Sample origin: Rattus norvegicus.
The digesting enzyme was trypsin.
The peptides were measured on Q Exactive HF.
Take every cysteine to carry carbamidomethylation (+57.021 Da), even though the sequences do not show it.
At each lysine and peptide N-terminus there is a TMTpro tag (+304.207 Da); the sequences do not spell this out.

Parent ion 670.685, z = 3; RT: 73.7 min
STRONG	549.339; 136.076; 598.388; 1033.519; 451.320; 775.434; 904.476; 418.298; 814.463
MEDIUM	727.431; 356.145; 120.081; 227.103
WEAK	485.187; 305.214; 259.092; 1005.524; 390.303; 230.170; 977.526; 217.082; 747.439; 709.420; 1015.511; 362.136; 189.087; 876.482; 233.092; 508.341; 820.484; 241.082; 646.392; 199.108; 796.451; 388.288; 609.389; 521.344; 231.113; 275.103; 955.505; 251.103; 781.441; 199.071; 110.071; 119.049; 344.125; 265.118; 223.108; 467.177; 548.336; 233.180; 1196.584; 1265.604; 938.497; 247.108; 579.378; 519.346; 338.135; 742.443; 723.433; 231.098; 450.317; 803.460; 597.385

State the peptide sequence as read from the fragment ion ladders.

Precursor neutral mass is 2009.033 Da (m/z 670.685, charge state 3+).

y-ion series, C-terminus onward, starting at 19.018 (water plus a proton):
y1 451.320: +432.302 = K(+304.21)
y2 598.388: +147.068 = F
y3 727.431: +129.043 = E
y4 814.463: +87.032 = S
y5 977.526: +163.063 = Y
The whole peptide (MH+) lies 1032.51 above the last y ion, matching a gap, left open

b ladder, starting at 1.007 for a proton, read from the N-terminus:
b1 418.298: +417.291 = L/I with the terminal +304.21
b2 549.339: +131.041 = M
b3 646.392: +97.053 = P
b4 775.434: +129.042 = E
b5 904.476: +129.042 = E
b6 1033.519: +129.043 = E
b7 1196.584: +163.065 = Y

With a calculated mass of 2009.031 Da, IMPEEEYSEFK is the matched peptide. The mass differences alone cannot distinguish L from I.

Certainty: 99%
Fragment assignments:
120.081: immonium F
136.076: immonium Y
189.087: internal SE-28
199.071: internal SE-18
199.108: internal PE-28
217.082: internal SE
223.108: internal YS-28
227.103: internal PE
231.098: internal EE-28
233.092: internal YS-18
241.082: internal EE-18
251.103: internal YS
259.092: internal EE
305.214: whole tag
338.135: internal PEE-18
356.145: internal PEE
390.303: a1
418.298: b1
451.320: y1
485.187: internal PEEE
521.344: a2
549.339: b2
598.388: y2
646.392: b3
709.420: y3-18
727.431: y3
747.439: a4
775.434: b4
796.451: y4-18
814.463: y4
876.482: a5
904.476: b5
977.526: y5
1005.524: p^2
1015.511: b6-18
1033.519: b6
1196.584: b7
1265.604: b8-18